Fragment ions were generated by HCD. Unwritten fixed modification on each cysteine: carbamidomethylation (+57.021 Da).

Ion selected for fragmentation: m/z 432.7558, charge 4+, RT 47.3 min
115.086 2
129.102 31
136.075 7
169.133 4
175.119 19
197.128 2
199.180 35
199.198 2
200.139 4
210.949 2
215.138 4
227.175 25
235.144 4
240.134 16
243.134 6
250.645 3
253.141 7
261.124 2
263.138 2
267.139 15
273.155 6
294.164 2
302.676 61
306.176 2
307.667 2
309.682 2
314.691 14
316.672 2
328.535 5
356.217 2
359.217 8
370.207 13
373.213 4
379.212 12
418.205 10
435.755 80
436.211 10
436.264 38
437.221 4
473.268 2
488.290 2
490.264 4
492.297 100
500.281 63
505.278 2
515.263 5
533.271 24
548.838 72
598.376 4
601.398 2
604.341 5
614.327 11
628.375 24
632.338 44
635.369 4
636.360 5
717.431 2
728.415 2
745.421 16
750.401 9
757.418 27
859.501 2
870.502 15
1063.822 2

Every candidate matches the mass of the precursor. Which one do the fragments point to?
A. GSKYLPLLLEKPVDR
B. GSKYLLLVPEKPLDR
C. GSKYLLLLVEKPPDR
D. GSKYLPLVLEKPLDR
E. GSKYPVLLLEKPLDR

(E)
b and y ion matches: 3 for A, 11 for B, 4 for C, 12 for D and 21 for E.

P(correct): 99%
Peak identities: 136.075 -> immonium Y | 169.133 -> int. PV-CO | 175.119 -> y1 | 197.128 -> int. PV | 199.180 -> int. LL-CO | 215.138 -> int. LE-CO | 227.175 -> int. LL | 243.134 -> int. LE | 250.645 -> y4²⁺ | 253.141 -> y6³⁺ | 261.124 -> int. YP | 267.139 -> b5²⁺ | 273.155 -> b3 | 306.176 -> y5-NH3²⁺ | 307.667 -> b6-H2O²⁺ | 314.691 -> y5²⁺ | 316.672 -> b6²⁺ | 328.535 -> y8³⁺ | 356.217 -> int. LLE | 370.207 -> y6-H2O²⁺ | 373.213 -> b7²⁺ | 379.212 -> y6²⁺ | 418.205 -> b4-H2O | 435.755 -> y7²⁺ | 492.297 -> y8²⁺ | 500.281 -> y4 | 505.278 -> a5 | 515.263 -> b5-H2O | 533.271 -> b5 | 548.838 -> y9²⁺ | 598.376 -> y10²⁺ | 604.341 -> a6 | 614.327 -> b6-H2O | 628.375 -> y5 | 632.338 -> b6 | 717.431 -> a7 | 745.421 -> b7 | 757.418 -> y6 | 870.502 -> y7